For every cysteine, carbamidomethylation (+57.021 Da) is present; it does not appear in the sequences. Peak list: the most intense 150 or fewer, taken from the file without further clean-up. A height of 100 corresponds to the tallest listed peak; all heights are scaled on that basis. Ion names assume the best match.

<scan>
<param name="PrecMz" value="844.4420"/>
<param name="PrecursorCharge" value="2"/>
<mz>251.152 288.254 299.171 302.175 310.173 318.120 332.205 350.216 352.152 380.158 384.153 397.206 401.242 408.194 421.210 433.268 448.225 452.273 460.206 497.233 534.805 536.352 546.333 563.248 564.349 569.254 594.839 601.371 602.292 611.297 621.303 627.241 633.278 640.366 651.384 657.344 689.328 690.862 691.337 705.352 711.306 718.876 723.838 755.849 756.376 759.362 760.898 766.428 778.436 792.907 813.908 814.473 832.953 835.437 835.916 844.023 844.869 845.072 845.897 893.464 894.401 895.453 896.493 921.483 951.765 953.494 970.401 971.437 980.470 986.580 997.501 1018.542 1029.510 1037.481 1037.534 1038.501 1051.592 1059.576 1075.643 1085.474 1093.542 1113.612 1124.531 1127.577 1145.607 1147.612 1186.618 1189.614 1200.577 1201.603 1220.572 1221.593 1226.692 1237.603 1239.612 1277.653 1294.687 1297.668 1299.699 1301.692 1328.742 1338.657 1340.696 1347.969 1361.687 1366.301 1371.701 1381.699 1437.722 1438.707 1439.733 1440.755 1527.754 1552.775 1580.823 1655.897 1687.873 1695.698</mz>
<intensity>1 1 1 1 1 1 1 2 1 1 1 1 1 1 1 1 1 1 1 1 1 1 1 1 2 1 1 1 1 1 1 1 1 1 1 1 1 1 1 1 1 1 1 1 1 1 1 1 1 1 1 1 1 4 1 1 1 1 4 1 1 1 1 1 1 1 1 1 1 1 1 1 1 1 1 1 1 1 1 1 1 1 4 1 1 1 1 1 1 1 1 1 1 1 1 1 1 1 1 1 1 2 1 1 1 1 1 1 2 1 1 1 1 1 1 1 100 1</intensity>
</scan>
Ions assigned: y2 +YK (310.173); y3 +S (397.206); y8 (980.470); y9 +G (1037.481); y10 +S (1124.531); y11 +L (1237.603); y12 +T (1338.657); y13 +V (1437.722); b2 +HL (251.152); b3 +V (350.216); b5 +TL (564.349); b6 +S (651.384); b9 +GST (896.493); y11-NH3 (1220.572); b3-H2O (332.205); b5-H2O (546.333); a5 (536.352); prec-H2O(2+) (835.437); prec-NH3(2+) (835.916); prec (1687.873)
Ranking: {"HLVTLSGSTFTFSYK": "90%"}
Modified residues: none
Formula: C79H118N18O23
Precursor error: +4.6 ppm
Explained intensity: 74%
Bond coverage: 9 of 14
Source protein: 3 beta-hydroxysteroid dehydrogenase/Delta 5-->4-isomerase type 2 (Hsd3b2, P26149)
Protein's organism: Mus musculus
Measured neutral mass: 1686.869 Da
Residues whose order the peaks leave open: H1-L2, S8-T9, F10-F12, Y14-K15

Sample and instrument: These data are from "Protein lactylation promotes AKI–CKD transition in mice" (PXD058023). The specimen is from Mus musculus. Sample conditions: material: kidney. Digestion was done with trypsin. Measured on timsTOF Pro. The software merged each recognised isotope cluster into one peak at charge 1.